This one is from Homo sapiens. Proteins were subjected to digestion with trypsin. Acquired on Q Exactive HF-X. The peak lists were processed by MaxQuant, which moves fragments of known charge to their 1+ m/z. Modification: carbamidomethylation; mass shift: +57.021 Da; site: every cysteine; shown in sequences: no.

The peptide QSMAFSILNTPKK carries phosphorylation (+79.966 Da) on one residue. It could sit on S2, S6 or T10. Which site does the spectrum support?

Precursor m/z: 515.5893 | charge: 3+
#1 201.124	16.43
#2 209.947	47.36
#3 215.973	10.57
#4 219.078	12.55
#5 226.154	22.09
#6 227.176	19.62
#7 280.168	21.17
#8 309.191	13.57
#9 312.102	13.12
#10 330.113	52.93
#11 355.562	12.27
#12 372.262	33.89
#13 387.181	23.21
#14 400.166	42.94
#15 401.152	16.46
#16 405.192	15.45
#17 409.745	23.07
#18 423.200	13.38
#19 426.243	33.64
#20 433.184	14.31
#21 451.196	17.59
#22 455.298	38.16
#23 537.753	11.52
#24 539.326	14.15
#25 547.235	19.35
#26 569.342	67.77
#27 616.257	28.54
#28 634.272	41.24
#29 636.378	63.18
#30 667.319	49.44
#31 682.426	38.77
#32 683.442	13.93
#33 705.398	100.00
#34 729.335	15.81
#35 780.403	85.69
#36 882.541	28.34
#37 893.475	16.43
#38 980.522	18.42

Take y(5) at 667.319, y(6) at 780.403 and y(7) at 893.475: this evidence fits T10 and not S6. With the modification on T10 there is a fit to y(5) at 667.319, y(6) at 780.403 and y(8) at 980.522; with it on S2 there is not. QSMAFSILNT[+79.9663]PKK, modified at T10.

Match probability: 99%
Annotated peaks: {"201.124": "int(SI)", "226.154": "int(PK)", "227.176": "int(IL)", "330.113": "b(3)-NH3", "372.262": "y(3)", "400.166": "b(4)-H2O", "401.152": "b(4)-NH3", "455.298": "y(4)-H3PO4", "547.235": "b(5)-H2O", "569.342": "y(5)-H3PO4", "634.272": "b(6)-H2O", "667.319": "y(5)", "682.426": "y(6)-H3PO4", "780.403": "y(6)", "882.541": "y(8)-H3PO4", "893.475": "y(7)", "980.522": "y(8)"}